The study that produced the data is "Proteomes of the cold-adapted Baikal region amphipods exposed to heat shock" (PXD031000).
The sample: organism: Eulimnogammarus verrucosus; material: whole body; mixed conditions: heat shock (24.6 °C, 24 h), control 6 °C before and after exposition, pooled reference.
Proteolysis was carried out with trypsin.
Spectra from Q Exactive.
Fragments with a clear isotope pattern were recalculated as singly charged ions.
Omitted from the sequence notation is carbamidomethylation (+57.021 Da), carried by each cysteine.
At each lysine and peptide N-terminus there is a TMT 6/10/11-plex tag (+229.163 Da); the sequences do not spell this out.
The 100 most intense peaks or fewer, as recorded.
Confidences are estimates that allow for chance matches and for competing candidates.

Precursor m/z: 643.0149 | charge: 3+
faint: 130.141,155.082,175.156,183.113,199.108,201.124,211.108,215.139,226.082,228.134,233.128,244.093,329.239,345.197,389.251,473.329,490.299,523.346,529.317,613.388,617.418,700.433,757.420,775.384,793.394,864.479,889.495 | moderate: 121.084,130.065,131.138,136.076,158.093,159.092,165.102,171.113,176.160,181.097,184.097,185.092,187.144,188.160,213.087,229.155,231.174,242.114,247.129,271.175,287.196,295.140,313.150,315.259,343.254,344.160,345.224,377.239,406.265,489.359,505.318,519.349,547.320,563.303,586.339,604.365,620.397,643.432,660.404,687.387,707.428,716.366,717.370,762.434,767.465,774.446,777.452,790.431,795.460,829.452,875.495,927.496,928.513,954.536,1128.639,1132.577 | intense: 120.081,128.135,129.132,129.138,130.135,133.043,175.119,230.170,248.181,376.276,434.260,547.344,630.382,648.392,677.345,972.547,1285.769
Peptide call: GFLTFCPTNLGTTIR (firm)
Modifications: only the fixed ones | Theoretical neutral mass: 1926.0236 Da | Precursor mass error: -0.4 ppm | Explained intensity: 69%
Annotation: 120.081: immonium F, 121.084: immonium F iso1, 128.135: reporter, 129.132: reporter, 129.138: reporter, 130.135: reporter, 130.141: reporter, 131.138: reporter, 133.043: immonium C(cam), 158.093: y1-NH3, 171.113: internal LG, 175.119: y1, 181.097: internal PT-H2O, 187.144: internal LT-CO, 199.108: internal PT, 215.139: internal LT, 228.134: internal NL, 230.170: intact tag, 231.174: intact tag iso1, 271.175: y2-NH3, 295.140: internal PTN-H2O, 313.150: internal PTN, 389.251: y3, 406.265: a2, 434.260: b2, 490.299: y4, 519.349: a3, 547.320: y5, 547.344: b3, 620.397: a4, 630.382: b4-H2O, 648.392: b4, 660.404: y6, 757.420: y7-NH3, 767.465: a5, 774.446: y7, 777.452: b5-H2O, 795.460: b5, 875.495: y8, 954.536: y9-H2O, 972.547: y9, 1132.577: y10